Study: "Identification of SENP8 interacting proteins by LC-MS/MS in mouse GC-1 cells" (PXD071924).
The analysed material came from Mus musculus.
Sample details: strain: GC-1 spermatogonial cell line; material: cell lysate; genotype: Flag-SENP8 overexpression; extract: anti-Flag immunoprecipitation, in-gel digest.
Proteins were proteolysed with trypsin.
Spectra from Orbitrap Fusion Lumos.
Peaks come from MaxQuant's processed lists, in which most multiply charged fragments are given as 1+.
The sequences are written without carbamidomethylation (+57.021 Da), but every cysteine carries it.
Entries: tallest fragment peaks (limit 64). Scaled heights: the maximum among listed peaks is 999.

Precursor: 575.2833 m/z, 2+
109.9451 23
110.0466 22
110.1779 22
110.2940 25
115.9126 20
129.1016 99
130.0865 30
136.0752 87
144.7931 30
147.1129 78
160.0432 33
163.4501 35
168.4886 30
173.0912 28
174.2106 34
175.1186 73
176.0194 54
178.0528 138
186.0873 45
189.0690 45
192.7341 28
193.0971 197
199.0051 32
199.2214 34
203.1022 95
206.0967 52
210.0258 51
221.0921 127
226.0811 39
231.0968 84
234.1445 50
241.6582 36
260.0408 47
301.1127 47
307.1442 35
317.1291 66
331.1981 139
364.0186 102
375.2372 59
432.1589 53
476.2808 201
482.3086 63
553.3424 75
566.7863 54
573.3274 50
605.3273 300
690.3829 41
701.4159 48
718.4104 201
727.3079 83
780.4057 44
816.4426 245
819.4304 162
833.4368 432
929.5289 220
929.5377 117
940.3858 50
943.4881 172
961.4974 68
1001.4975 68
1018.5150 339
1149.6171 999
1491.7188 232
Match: MGQDLETSLR
Estimated confidence: confident
Other candidates: n/a
Error: +2.2 ppm; Precursor neutral mass: 1148.552 Da; Residues whose order the peaks leave open: S8-L9
Peak assignments:
109.9451 23 ?
110.0466 22 ?
110.1779 22 ?
110.2940 25 ?
115.9126 20 ?
129.1016 99 ?
130.0865 30 ?
136.0752 87 ?
144.7931 30 ?
147.1129 78 ?
160.0432 33 ?
163.4501 35 ?
168.4886 30 ?
173.0912 28 ?
174.2106 34 ?
175.1186 73 y1
176.0194 54 ?
178.0528 138 ?
186.0873 45 ?
189.0690 45 b2
192.7341 28 ?
193.0971 197 ?
199.0051 32 ?
199.2214 34 ?
203.1022 95 ?
206.0967 52 ?
210.0258 51 ?
221.0921 127 ?
226.0811 39 ?
231.0968 84 ?
234.1445 50 ?
241.6582 36 ?
260.0408 47 ?
301.1127 47 internal GQD
307.1442 35 ?
317.1291 66 b3
331.1981 139 ?
364.0186 102 ?
375.2372 59 y3
432.1589 53 b4
476.2808 201 y4
482.3086 63 ?
553.3424 75 ?
566.7863 54 ?
573.3274 50 ?
605.3273 300 y5
690.3829 41 ?
701.4159 48 ?
718.4104 201 y6
727.3079 83 ?
780.4057 44 ?
816.4426 245 ?
819.4304 162 ?
833.4368 432 y7
929.5289 220 ?
929.5377 117 ?
940.3858 50 ?
943.4881 172 y8-H2O
961.4974 68 y8
1001.4975 68 y9-NH3
1018.5150 339 y9
1149.6171 999 ?
1491.7188 232 ?